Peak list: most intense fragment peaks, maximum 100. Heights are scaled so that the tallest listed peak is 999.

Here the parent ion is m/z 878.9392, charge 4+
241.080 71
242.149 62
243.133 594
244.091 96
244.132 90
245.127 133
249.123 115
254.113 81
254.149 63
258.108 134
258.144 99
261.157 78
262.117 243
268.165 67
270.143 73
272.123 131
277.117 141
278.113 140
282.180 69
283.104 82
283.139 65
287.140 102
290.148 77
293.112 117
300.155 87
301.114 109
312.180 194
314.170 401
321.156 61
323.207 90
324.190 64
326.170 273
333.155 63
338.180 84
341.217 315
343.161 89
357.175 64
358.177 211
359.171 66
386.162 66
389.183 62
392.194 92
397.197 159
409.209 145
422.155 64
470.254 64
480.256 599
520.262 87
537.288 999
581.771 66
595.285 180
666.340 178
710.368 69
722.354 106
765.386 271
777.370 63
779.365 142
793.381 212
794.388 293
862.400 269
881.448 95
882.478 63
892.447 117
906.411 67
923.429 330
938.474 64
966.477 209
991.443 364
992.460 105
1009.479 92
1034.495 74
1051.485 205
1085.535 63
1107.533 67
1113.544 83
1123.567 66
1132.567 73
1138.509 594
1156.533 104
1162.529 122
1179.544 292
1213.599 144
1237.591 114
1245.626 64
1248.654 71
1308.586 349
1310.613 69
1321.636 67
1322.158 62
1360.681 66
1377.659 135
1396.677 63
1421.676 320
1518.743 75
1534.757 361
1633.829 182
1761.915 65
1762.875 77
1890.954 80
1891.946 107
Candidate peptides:
* NILEAAFNTNYEEIEKVLLEQQEQEPQHR - very high, 99%
PTMs: none
Mass error: +1.6 ppm
Backbone bonds with an ion: 17 of 28
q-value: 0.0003
Order not fixed by the main ion series: N1-L3, A5-F7, N8-I14, P26-Q27
Fragment annotation:
537.288	y4
314.170	int LEA
1534.757	y12
1308.586	y10
923.429	y7
1421.676	y11
341.217	b3
794.388	y6
1179.544	y9
1051.485	y8
312.180	y2
1633.829	y13
666.340	y5
1377.659	y22++
272.123	int EAA
1162.529	y9-NH3
1891.946	y15 isotope
323.207	b3-H2O
520.262	y4-NH3
1113.544	b28+++
254.113	int EAA-H2O
1890.954	y15
290.148	int AAF
906.411	y7-NH3
581.771	y9-NH3++
1761.915	y14
422.155	int YEE
470.254	b4
324.190	b3-NH3
777.370	y6-NH3
333.155	int AFN
389.183	y6-NH3++

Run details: Digestion protease: trypsin. The experiment used HCD for fragmentation.